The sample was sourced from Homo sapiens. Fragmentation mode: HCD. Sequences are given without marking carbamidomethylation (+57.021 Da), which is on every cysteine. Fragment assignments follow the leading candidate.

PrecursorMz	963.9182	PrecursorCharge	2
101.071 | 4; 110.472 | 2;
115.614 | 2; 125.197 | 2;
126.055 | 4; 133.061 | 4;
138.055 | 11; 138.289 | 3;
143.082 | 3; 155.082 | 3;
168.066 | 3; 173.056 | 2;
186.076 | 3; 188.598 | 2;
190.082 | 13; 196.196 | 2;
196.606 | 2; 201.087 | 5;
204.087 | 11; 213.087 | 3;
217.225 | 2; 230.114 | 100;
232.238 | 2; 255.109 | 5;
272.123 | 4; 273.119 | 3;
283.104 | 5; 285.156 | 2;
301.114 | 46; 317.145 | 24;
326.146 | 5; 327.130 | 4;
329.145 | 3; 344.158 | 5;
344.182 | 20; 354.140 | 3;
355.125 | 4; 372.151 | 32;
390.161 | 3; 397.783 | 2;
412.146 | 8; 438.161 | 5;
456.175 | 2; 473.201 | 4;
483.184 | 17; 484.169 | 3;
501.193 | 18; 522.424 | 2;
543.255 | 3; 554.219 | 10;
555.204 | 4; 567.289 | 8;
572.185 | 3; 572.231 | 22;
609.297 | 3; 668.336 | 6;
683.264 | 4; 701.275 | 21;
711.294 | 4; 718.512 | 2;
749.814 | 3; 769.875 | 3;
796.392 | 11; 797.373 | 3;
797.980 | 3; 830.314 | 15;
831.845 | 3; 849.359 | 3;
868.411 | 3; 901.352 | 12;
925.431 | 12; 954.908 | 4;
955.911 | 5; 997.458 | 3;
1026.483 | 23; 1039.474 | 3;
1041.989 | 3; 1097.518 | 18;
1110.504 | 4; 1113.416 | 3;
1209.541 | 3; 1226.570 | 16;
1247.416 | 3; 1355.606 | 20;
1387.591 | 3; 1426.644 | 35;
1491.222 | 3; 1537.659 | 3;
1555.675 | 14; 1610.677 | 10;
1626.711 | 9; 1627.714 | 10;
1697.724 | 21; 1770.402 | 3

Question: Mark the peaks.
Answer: {"133.061": "y(1)", "230.114": "y(2)", "317.145": "y(3)", "567.289": "y(5)", "668.336": "y(6)", "796.392": "y(7)", "925.431": "y(8)", "1026.483": "y(9)", "1097.518": "y(10)", "1226.570": "y(11)", "1355.606": "y(12)", "1426.644": "y(13)", "1555.675": "y(14)", "1626.711": "y(15)", "173.056": "b(2)", "301.114": "b(3)", "372.151": "b(4)", "501.193": "b(5)", "572.231": "b(6)", "701.275": "b(7)", "830.314": "b(8)", "901.352": "b(9)", "1697.724": "b(16)", "849.359": "b(16)++", "213.087": "y(2)-NH3", "1209.541": "y(11)-NH3", "283.104": "b(3)-H2O", "354.140": "b(4)-H2O", "355.125": "b(4)-NH3", "483.184": "b(5)-H2O", "484.169": "b(5)-NH3", "554.219": "b(6)-H2O", "555.204": "b(6)-NH3", "683.264": "b(7)-H2O", "273.119": "a(3)", "344.158": "a(4)", "473.201": "a(5)", "954.908": "parent-H2O++", "201.087": "AE internal", "272.123": "AEA internal", "329.145": "QAE internal", "101.071": "Imm-Q", "1627.714": "y(15) isotope"}

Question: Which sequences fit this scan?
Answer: N(+0.98)GQAEAEEATEQTHISPN
Confidence: high, 99%
Other contenders: none found